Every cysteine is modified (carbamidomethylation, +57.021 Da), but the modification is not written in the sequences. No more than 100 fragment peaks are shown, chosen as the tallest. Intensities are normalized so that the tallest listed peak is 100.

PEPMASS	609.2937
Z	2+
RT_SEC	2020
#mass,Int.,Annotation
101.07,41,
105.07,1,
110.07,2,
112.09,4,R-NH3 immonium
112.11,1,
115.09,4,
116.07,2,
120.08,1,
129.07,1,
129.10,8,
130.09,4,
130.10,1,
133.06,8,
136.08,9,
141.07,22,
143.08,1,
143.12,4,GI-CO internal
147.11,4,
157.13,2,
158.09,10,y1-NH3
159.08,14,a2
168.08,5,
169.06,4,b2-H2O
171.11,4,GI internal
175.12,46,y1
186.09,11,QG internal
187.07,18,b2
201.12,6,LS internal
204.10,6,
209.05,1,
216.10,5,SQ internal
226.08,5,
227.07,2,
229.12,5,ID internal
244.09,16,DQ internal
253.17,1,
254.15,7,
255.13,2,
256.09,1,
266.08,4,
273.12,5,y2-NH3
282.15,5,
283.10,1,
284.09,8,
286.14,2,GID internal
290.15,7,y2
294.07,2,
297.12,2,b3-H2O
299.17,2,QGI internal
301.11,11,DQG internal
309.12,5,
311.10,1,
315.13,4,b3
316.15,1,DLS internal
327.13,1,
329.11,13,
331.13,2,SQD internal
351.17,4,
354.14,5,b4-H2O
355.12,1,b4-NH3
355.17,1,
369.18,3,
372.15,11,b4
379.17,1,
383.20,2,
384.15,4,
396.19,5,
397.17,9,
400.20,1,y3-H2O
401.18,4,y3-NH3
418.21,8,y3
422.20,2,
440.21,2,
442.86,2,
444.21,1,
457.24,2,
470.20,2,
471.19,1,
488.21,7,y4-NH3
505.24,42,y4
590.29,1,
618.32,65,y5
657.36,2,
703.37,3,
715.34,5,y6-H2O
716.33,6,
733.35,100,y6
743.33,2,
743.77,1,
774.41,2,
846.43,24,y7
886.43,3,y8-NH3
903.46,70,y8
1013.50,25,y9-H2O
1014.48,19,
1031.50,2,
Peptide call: ADQGIDLSQDR
Reliability: 99%
PTMs: none
Monoisotopic mass: 1216.5684 Da
Backbone bonds with an ion: 9 of 10
Protein: Chaperone protein DnaK (dnaK, A0AA87TFF2)
Protein positions: 239-249
Stretches of unproven order: A1-D2

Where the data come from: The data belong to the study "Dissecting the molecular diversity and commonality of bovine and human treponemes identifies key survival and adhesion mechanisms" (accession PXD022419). Sample details: organism: Treponema sp. T19; material: cell pellet. The proteins underwent trypsin digestion. The measurements were made on Q Exactive.